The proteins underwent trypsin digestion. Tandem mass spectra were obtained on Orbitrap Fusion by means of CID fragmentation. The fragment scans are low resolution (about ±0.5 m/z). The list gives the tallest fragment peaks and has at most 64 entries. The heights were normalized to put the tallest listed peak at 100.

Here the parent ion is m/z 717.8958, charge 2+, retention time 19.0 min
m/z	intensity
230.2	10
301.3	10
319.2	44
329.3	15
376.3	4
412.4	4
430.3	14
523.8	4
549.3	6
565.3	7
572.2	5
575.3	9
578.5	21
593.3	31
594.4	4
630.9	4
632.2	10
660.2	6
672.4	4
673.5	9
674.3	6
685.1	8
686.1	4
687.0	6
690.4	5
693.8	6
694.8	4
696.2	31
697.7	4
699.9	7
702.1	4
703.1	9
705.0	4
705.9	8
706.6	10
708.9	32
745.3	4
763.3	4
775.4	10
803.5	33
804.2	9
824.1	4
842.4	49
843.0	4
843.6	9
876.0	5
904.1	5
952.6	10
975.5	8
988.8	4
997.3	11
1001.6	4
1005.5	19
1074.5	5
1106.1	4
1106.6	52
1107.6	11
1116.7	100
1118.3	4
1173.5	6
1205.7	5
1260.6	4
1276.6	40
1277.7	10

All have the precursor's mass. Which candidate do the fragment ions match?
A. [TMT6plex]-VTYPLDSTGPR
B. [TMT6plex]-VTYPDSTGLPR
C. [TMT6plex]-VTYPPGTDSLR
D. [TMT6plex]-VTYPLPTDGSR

D fits best. The counts of b and y ions that match are 11 for A, 10 for B, 9 for C and 15 for D.

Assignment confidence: firm
Fragment annotation:
301.3  a(1)
319.2  y(3)
329.3  b(1)
412.4  b(2)-H2O
430.3  b(2)
565.3  a(3)
575.3  b(3)-H2O
593.3  b(3)
594.4  b(3) M+1
632.2  y(6)
672.4  b(4)-H2O
690.4  b(4)
708.9  parent-H2O++
745.3  y(7)
803.5  b(5)
842.4  y(8)
1001.6  b(7)
1005.5  y(9)
1106.6  y(10)
1107.6  y(10) M+1
1116.7  b(8)
1173.5  b(9)
1260.6  b(10)